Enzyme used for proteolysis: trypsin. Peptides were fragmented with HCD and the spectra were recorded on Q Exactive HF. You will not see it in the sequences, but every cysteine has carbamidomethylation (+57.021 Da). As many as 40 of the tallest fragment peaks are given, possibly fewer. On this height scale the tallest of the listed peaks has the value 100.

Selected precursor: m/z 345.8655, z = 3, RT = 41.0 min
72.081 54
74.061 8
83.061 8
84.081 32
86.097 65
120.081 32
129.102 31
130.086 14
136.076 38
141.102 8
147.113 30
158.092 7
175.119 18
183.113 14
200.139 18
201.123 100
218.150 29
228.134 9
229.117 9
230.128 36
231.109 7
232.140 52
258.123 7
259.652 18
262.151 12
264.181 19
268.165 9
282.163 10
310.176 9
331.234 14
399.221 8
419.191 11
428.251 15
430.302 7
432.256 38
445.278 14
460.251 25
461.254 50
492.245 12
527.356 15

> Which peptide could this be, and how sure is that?
TKDFVNIAK - confident, 99%

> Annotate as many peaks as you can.
147.113: y1; 74.061: y1^2+; 218.150: y2; 331.234: y3; 445.278: y4; 492.245: b4; 129.102: y1-18; 130.086: y1-17; 200.139: y2-18; 201.123: y2-17; 428.251: y4-17; 228.134: NI internal; 72.081: Imm-V; 84.081: Imm-K-17; 86.097: Imm-L/I; 120.081: Imm-F

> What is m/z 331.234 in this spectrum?
Peak m/z 331.234 -> y3: the last 3 residues (IAK), charge 1+.

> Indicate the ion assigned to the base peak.
m/z 201.123 is due to y2-17, that is, the last 2 residues (AK), charge 1+ after loss of ammonia.